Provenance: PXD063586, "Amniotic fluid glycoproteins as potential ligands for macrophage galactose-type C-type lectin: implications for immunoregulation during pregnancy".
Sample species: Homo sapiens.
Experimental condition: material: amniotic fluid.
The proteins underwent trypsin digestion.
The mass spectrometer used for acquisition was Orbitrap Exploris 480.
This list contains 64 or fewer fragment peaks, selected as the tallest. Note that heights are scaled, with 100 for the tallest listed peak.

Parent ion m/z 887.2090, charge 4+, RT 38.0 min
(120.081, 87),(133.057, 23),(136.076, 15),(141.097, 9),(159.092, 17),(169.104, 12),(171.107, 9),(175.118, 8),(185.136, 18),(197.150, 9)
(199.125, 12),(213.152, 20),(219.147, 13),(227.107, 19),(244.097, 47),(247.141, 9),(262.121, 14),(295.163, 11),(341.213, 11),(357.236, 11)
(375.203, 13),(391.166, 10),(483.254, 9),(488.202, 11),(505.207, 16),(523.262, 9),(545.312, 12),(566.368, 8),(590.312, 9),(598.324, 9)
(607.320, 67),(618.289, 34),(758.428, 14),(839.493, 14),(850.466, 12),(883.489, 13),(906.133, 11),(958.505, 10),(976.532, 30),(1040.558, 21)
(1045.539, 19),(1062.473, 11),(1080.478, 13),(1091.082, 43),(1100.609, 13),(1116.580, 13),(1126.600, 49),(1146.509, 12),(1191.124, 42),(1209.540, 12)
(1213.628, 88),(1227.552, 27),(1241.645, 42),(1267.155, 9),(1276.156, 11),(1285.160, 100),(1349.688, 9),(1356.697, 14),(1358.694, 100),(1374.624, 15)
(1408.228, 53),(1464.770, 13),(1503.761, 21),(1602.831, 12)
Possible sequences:
#1 DQFNLIVFSTEATQWRPSLVPASAENVNK(cam)AR, 70%
Annotation:
175.118  y1
545.312  y4
758.428  y6
958.505  y8
1045.539  y9
1116.580  y10
1213.628  y11
607.320  y11^2
883.489  y16^2
976.532  y17^2
1040.558  y18^2
1091.082  y19^2
1126.600  y20^2
1191.124  y21^2
1241.645  y22^2
1285.160  y23^2
1358.694  y24^2
906.133  y24^3
1408.228  y25^2
1464.770  y26^2
244.097  b2
391.166  b3
505.207  b4
618.289  b5
1276.156  y23-H2O^2
1349.688  y24-H2O^2
262.121  int(FN)
375.203  int(FNL)
120.081  F immonium
159.092  W immonium